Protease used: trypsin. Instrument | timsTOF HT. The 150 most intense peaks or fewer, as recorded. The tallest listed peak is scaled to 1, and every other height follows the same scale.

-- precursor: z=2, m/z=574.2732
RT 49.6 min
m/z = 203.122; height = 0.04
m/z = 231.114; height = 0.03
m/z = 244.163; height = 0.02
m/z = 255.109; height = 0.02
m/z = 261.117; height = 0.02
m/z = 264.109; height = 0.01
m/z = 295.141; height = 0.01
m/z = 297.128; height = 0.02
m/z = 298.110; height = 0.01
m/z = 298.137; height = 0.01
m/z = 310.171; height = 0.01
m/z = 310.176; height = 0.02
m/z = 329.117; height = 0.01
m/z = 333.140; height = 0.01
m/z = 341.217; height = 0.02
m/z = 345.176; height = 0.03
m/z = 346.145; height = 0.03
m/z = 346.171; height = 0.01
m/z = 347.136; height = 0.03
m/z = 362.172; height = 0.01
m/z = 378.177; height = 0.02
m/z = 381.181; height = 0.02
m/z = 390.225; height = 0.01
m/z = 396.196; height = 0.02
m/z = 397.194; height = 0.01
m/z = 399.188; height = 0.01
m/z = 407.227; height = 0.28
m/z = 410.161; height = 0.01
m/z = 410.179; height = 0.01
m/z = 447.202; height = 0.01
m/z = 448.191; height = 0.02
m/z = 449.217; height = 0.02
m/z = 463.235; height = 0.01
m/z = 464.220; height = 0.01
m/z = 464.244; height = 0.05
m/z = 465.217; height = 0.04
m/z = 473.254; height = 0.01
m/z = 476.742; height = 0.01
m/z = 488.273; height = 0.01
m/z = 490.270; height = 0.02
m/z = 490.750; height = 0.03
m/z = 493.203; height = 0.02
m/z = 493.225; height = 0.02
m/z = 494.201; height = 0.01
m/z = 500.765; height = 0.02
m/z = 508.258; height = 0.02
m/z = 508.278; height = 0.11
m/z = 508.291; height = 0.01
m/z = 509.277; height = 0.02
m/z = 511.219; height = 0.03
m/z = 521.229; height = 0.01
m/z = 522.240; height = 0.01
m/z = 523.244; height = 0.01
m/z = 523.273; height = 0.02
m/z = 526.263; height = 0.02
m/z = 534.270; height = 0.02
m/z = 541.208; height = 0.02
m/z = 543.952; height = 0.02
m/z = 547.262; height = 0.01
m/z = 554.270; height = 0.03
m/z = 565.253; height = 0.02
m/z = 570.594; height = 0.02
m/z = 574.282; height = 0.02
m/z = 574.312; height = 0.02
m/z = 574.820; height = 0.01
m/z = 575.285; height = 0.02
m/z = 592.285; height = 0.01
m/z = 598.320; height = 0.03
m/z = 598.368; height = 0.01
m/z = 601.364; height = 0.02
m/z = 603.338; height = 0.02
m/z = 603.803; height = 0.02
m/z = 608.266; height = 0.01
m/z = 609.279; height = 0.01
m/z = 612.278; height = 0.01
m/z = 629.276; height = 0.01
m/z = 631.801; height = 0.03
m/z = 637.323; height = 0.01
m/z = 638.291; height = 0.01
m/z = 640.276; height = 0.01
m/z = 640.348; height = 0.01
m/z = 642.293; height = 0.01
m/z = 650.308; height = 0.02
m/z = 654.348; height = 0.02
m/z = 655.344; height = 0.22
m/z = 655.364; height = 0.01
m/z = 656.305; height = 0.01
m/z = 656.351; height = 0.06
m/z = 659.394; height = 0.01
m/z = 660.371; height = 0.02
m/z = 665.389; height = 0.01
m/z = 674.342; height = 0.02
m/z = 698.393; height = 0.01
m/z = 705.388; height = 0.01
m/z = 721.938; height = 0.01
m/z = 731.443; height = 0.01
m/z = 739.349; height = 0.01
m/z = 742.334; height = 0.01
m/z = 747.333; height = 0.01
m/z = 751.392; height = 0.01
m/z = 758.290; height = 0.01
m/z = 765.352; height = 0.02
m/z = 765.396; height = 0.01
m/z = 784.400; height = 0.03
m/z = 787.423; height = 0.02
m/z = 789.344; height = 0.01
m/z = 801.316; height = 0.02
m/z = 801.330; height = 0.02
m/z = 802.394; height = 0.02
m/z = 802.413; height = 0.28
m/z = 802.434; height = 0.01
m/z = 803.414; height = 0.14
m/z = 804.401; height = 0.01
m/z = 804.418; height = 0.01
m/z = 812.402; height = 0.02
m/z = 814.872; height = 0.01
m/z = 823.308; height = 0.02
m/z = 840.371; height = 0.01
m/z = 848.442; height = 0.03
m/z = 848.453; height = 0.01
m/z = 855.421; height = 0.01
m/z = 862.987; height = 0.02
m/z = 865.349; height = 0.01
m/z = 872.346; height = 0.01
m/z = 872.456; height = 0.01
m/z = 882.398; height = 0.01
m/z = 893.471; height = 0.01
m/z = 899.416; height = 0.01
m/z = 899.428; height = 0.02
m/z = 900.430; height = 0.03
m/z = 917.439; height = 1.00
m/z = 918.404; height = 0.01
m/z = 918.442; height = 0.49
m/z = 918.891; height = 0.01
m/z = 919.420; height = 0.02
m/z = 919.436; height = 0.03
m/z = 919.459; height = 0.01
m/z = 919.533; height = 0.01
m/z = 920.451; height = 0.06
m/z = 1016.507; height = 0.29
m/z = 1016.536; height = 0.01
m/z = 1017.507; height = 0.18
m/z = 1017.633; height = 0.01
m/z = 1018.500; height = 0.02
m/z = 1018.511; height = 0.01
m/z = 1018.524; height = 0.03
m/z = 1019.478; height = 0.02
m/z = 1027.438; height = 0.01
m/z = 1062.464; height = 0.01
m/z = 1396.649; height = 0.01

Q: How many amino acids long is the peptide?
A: It contains 9 residues.

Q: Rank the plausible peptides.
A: {"MVDFFTPYK": 0.99}

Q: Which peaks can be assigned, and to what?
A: 917.439 = y7 | 918.442 = y7 isotope | 1016.507 = y8 | 802.413 = y6 | 407.227 = y3 | 655.344 = y5 | 1017.507 = y8 isotope | 803.414 = y6 isotope | 508.278 = y4 | 656.351 = y5 isotope | 203.122 = a2 | 511.219 = internal DFFT | 231.114 = b2 | 346.145 = b3 | 784.400 = y6-H2O | 899.428 = y7-H2O | 509.277 = y4 isotope | 310.176 = y2 | 490.270 = y4-H2O | 295.141 = internal FF | 362.172 = internal VDF | 1018.511 = y8 2nd isotope | 804.418 = y6 2nd isotope | 640.276 = b5

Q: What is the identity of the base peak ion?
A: The ion y7 accounts for m/z 917.439: the last 7 residues (DFFTPYK), charge 1+.

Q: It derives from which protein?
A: Acetate--CoA ligase (NEF87_005086, A0ABY6HZQ2), residues 51 to 59.

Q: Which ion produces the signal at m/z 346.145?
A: Peak m/z 346.145 -> b3: the first 3 residues (MVD), charge 1+.